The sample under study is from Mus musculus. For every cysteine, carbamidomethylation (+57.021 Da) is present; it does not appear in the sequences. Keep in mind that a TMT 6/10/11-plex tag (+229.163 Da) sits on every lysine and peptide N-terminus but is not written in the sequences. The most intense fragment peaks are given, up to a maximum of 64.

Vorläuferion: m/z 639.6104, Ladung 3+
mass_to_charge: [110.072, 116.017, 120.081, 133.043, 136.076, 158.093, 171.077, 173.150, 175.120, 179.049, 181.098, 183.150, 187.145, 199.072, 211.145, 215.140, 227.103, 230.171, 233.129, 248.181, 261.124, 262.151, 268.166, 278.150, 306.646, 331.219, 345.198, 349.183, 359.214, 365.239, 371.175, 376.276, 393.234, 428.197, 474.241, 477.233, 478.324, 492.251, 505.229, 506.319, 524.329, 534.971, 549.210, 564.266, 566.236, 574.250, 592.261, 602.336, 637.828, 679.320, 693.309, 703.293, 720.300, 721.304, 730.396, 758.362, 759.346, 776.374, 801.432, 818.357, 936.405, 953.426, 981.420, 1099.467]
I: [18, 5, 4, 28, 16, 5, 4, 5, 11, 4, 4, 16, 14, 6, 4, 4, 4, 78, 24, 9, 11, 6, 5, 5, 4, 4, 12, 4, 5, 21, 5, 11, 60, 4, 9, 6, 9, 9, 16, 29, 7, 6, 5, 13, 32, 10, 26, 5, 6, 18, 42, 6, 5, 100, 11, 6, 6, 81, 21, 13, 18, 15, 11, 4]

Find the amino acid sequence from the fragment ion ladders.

The precursor's neutral mass is 1915.809 Da, given m/z 639.6104 and charge 3+.

y series, reading in from the C-terminus, initial value water plus a proton (19.018):
y1 175.120: +156.102 = R
y2 262.151: +87.031 = S
y3 349.183: +87.032 = S
y5 566.236: +217.053 = a gap that fits C(+57.02) + G (order open)
y6 679.320: +113.084 = L/I
y7 776.374: +97.054 = P
y8 936.405: +160.031 = C(+57.02)
y9 1099.467: +163.062 = Y
Last y ion to MH+: 817.35 = a gap, not read here

b series read N-terminus first; origin at a proton (1.007):
b1 345.198: +344.191 = tentatively D, after taking off the terminal +229.16
b2 505.229: +160.031 = C(+57.02)
b3 592.261: +87.032 = S
b4 721.304: +129.043 = E
b5 818.357: +97.053 = P
b6 981.420: +163.063 = Y

Putting the steps together: [gap 344.191]CSEPYCPL[gap 217.053]SSR. This is not a full sequence. Any L could be I.

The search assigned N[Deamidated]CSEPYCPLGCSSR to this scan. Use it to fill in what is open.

344.191: [TMT6plex]-N[Deamidated], 344.190 by calculation
217.053: GC[Carbamidomethyl], 217.052 by calculation
The whole peptide comes to 1915.807 Da, against 1915.809 measured.

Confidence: near certain, 99%
Assigned peaks:
133.043 → immonium C(cam)
136.076 → immonium Y
158.093 → y1-NH3
175.120 → y1
183.150 → internal-PL-CO
211.145 → internal-PL
227.103 → internal-EP
230.171 → intact tag
233.129 → internal-PY-CO
261.124 → internal-PY
262.151 → y2
268.166 → internal-PLG
345.198 → b1
349.183 → y3
371.175 → internal-CPL
428.197 → internal-CPLG
477.233 → a2
505.229 → b2
549.210 → y5-NH3
564.266 → a3
566.236 → y5
574.250 → b3-H2O
592.261 → b3
679.320 → y6
693.309 → a4
703.293 → b4-H2O
721.304 → b4
758.362 → y7-H2O
759.346 → y7-NH3
776.374 → y7
818.357 → b5
936.405 → y8
953.426 → a6
981.420 → b6
1099.467 → y9